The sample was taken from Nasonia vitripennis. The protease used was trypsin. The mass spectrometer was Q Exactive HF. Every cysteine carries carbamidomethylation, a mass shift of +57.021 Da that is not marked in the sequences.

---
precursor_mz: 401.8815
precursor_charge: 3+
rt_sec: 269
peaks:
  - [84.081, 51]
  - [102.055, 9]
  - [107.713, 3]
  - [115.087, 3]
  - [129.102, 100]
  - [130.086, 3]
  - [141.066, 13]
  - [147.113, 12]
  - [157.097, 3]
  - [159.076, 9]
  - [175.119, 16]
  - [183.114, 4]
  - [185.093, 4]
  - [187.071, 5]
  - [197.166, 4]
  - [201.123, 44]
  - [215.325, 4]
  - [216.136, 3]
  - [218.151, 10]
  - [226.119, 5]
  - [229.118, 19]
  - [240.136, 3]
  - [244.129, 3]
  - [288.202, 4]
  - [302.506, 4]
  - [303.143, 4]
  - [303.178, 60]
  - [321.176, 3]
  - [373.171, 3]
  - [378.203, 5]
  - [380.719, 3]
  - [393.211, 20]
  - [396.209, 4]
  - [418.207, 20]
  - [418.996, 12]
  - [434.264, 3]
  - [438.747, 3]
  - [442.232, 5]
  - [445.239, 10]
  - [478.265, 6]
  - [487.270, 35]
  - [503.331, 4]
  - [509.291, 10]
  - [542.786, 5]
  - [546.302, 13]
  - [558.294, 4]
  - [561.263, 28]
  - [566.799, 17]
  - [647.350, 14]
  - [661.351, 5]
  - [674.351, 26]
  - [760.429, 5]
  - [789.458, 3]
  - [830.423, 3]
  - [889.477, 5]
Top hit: ADKEITKDQR (0.99)
Precursor mass error: -2.4 ppm
Intensity explained: 39%
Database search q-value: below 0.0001
Measured neutral mass: 1202.623 Da
Fragment annotation: y1 175.119, y2 303.178, y3 418.207, y4 546.302, y5 647.350, y6 760.429, y6(2+) 380.719, y7 889.477, y7(2+) 445.239, y8(2+) 509.291, y9(2+) 566.799, y9(3+) 378.203, b2 187.071, y9-NH3(2+) 558.294, b8-H2O(2+) 442.232, a2 159.076, precursor-NH3(3+) 396.209, internal DKE 373.171, immonium K-NH3 84.081, immonium E 102.055